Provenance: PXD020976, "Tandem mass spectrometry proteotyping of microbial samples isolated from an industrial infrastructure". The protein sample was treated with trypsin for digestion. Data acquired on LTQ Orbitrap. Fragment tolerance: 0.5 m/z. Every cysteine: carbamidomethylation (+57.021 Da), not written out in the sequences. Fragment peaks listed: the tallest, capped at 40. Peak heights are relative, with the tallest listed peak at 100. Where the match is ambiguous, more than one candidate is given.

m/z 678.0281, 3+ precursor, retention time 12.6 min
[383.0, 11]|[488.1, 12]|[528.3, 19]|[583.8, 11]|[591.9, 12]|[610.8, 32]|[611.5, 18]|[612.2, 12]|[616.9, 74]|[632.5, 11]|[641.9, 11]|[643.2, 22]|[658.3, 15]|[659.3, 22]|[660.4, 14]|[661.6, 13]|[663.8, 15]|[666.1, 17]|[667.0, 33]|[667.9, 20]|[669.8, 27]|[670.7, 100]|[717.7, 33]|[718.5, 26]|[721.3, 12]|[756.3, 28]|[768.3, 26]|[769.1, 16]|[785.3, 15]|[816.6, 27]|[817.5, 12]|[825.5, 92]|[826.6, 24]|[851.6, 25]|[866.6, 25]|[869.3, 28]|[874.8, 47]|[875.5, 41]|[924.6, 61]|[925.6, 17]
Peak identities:
* 721.3 = y7
* 632.5 = y14++
* 717.7 = y16++
* 768.3 = y17++
* 874.8 = y19++
* 924.6 = y20++
* 616.9 = y20+++
* 383.0 = y3 or b4
* 816.6 = b19-H2O++ or y18-H2O++
* 825.5 = y18++ or b19++
Best candidate: AIVVNTGNANAGTGAPGLAHAR
Probability correct: 0.90
Monoisotopic mass: 2031.0610 Da | Mass error: +0.7 ppm | Explained intensity: 37% | Bonds covered: 6 of 21 | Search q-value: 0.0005 | Protein: Arginine biosynthesis bifunctional protein ArgJ (argJ, A0A7X2HRW9) | Residues: 76-97 | Residues whose order the peaks leave open: A1-I2, V4-N5, G7-N8, A9-A15, P16-R22